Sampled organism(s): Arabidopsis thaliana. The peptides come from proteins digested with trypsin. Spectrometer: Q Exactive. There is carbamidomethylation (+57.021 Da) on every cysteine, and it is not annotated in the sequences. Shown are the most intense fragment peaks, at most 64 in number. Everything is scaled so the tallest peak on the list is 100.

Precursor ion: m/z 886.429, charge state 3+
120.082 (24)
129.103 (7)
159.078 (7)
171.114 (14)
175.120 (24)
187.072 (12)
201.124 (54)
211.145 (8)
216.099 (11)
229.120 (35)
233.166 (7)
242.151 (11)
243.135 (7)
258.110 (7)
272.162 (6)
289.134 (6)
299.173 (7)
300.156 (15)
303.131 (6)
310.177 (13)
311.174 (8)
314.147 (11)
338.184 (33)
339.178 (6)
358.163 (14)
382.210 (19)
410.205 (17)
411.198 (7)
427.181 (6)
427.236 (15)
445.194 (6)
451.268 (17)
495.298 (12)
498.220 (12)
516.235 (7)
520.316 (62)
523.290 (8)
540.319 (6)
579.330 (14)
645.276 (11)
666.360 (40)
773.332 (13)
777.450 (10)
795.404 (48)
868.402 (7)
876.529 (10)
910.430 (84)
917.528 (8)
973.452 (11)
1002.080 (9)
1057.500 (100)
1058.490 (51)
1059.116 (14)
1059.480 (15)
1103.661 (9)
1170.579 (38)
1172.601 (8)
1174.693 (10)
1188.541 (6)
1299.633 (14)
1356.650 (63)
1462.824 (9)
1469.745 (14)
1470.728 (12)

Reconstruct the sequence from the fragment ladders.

The 3+ precursor at m/z 886.429 corresponds to a neutral mass of 2656.265 Da.

From a start of water plus a proton (19.018), the y ions read from the C-terminal end:
y1 175.120: +156.102 = R
y2 338.184: +163.064 = Y
y3 451.268: +113.084 = L/I
y4 579.330: +128.062 = Q
y5 666.360: +87.030 = S
y6 795.404: +129.044 = E
y7 910.430: +115.026 = D
y8 1057.500: +147.070 = F
y9 1170.579: +113.079 = L/I
y10 1299.633: +129.054 = E
y11 1356.650: +57.017 = G
y12 1469.745: +113.095 = L/I
Remaining mass between the last y ion and MH+: 1187.53 = residues left unassigned

The b series goes from the N-terminus, and its starting value is a proton (1.007):
b2 229.120: +228.113 = maybe D + L/I, or E + V, or M + P; order not shown
b3 358.163: +129.043 = E
b4 445.194: +87.031 = S
b5 516.235: +71.041 = A
b6 645.276: +129.041 = E
b7 773.332: +128.056 = Q
b9 973.452: +200.120 = maybe L/I + S, or T + V; order not shown
b11 1188.541: +215.089 = maybe N + T, or Q + S; order not shown

What the steps support is {228.113}ESAEQ{200.120}{215.089}LGELFDESQLYR; they leave the rest open. Each L may be isoleucine.

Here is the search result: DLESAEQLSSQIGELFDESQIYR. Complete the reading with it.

228.113 Da is DL, whose residues add up to 228.111.
200.120 Da is LS, whose residues add up to 200.116.
215.089 Da is SQ, whose residues add up to 215.091.
Whole peptide: calculated 2656.250 Da, measured 2656.265.

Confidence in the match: 99%
Fragment ions: 120.082 F immonium, 159.078 internal-SA, 171.114 internal-IG, 175.120 y1, 187.072 internal-GE, 201.124 a2, 216.099 internal-SQ, 229.120 b2, 242.151 internal-QL, 243.135 internal-LE, 258.110 internal-EQ, 299.173 internal-QIG, 300.156 internal-IGE, 303.131 internal-SSQ, 338.184 y2, 358.163 b3, 427.181 b4-H2O, 445.194 b4, 451.268 y3, 498.220 b5-H2O, 516.235 b5, 579.330 y4, 645.276 b6, 666.360 y5, 773.332 b7, 795.404 y6, 868.402 b8-H2O, 910.430 y7, 973.452 b9, 1057.500 y8, 1170.579 y9, 1188.541 b11, 1299.633 y10, 1356.650 y11, 1469.745 y12